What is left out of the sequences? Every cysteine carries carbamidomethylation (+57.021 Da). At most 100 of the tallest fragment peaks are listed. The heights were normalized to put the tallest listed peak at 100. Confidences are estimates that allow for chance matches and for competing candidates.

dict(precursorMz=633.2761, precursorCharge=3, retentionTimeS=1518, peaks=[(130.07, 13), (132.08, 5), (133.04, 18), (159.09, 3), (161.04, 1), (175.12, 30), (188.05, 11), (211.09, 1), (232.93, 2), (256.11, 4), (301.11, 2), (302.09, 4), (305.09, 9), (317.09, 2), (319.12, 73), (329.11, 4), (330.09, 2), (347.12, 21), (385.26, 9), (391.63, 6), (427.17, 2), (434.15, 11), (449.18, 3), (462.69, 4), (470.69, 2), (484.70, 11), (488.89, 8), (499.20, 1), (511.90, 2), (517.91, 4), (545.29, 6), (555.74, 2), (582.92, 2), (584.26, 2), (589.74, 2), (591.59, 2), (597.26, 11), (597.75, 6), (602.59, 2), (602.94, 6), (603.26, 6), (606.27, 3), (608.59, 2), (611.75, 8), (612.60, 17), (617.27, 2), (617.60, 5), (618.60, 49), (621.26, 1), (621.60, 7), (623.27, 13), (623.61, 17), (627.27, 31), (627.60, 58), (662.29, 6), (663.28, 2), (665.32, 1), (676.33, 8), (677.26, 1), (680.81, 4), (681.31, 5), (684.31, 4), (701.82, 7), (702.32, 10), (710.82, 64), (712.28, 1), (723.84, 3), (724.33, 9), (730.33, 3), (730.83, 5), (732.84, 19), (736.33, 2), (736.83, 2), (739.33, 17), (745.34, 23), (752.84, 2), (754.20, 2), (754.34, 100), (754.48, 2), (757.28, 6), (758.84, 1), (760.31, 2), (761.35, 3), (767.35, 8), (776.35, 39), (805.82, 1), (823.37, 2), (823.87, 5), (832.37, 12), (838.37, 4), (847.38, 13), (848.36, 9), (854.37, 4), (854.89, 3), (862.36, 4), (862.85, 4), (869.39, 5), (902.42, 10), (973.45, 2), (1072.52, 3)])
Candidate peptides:
* CWSPGVTVAPEMCPIR with a calcium ion in place of two protons (+37.947 Da); the site is not settled 0.90
Neutral mass: 1896.806 Da
Fragment annotation:
ion	m/z
a1	133.04
Imm-W	159.09
y1	175.12
a2	319.12
b2-H2O	329.11
b2	347.12
y3	385.26
b3	434.15
y7^2	470.69
y13^3	488.89
y14^3	517.91
y4	545.29
y9^2	555.74
y10-H2O^2	597.26
y10-NH3^2	597.75
y10^2	606.27
precursor-H2O^3	627.27
precursor-NH3^3	627.60
y5	676.33
y12^2	684.31
y13-H2O^2	723.84
y13-NH3^2	724.33
y13^2	732.84
y14-H2O^2	767.35
y14^2	776.35
y15^2	869.39

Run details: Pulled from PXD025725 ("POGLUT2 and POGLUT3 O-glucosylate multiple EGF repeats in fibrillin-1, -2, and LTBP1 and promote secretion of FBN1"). Sample: Homo sapiens. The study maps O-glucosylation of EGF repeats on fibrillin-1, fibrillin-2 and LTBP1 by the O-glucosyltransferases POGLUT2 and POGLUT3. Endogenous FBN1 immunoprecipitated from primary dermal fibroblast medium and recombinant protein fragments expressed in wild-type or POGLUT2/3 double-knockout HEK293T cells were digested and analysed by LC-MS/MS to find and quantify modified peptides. Conditions of this sample: strain: HEK293T; material: recombinant protein purified from conditioned medium; genotype: POGLUT2 and POGLUT3 double knockout; protein: FBN1 N-terminal fragment. Proteolysis: trypsin. The mass spectrometer used was Q Exactive, with HCD as the fragmentation method.